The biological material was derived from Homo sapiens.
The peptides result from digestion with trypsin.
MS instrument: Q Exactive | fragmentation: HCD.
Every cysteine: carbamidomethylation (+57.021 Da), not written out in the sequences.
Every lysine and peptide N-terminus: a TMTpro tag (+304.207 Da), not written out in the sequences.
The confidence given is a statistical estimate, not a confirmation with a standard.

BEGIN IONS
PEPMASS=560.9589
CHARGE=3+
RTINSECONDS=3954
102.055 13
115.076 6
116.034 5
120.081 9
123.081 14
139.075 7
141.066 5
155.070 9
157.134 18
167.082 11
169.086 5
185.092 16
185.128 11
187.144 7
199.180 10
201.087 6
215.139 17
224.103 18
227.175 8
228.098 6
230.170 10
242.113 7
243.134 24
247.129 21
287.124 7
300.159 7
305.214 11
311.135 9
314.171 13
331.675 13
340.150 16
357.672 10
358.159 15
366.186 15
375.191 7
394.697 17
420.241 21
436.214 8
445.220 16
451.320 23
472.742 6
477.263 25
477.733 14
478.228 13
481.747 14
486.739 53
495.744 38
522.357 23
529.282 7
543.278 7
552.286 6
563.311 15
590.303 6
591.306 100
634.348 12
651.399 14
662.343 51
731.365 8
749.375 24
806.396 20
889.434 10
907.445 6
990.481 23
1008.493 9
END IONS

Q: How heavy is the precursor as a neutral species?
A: 1679.855 Da [(m/z − 1.00728) × 3].

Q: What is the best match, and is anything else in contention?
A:
  DGNASGTTLLEALD | 0.99

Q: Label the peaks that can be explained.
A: 247.129 is y2 | 420.241 is b1 | 477.263 is b2 | 591.306 is b3 | 662.343 is b4 | 749.375 is b5 | 806.396 is b6 | 907.445 is b7 | 1008.493 is b8 | 116.034 is y1-H2O | 300.159 is y3-H2O | 731.365 is b5-H2O | 889.434 is b7-H2O | 990.481 is b8-H2O | 563.311 is a3 | 634.348 is a4 | 314.171 is internal LEA | 102.055 is E immonium | 305.214 is whole tag

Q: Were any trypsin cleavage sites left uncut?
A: The peptide contains none.

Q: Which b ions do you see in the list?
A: b1, b2, b3, b4, b5, b6, b7 and b8.